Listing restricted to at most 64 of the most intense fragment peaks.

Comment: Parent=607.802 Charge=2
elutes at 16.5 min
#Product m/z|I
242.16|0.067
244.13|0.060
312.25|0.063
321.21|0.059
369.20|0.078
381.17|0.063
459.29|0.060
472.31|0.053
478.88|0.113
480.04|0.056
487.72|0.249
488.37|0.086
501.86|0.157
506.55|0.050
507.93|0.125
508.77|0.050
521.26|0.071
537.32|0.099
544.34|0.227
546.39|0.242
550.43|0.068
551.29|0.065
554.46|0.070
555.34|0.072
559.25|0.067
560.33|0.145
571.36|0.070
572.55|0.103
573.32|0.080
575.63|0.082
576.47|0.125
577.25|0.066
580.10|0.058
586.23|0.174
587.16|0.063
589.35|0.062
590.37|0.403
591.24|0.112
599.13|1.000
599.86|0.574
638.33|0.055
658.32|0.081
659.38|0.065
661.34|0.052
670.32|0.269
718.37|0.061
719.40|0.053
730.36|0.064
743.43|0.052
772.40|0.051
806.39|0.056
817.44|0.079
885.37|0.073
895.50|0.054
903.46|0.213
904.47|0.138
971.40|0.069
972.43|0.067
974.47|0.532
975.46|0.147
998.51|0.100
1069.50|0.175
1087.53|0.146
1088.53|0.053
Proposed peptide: DPVGQM[+15.9949]VNNPK
Conf.: almost certain
PTMs: oxidation on M6
Formula: C50H83N15O18S
Calculated monoisotopic mass: 1213.5761 Da
Matched intensity: 25%
Cleavages seen: 8 of 10
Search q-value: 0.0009
Observed mass: 1213.589 Da
Annotation:
- 244.13: y2 +PK
- 472.31: y4 +NN
- 571.36: y5 +V
- 718.37: y6 +M[+15.9949]
- 903.46: y8 +GQ
- 501.86: y9^2 +V
- 550.43: y10^2 +P
- 312.25: b3 +DPV
- 369.20: b4 +G
- 743.43: b7 +QM[+15.9949]V
- 971.40: b9 +NN
- 599.13: precursor-18^2
- 904.47: y8 M+1

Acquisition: Sample details: run type: standard; material: synthetic tryptic peptide pool. The mass spectrometer used was Orbitrap Fusion ETD, with CID as the fragmentation method. Fragments were measured at unit resolution, so match them within 0.5 m/z. Origin: chemical peptide synthesis.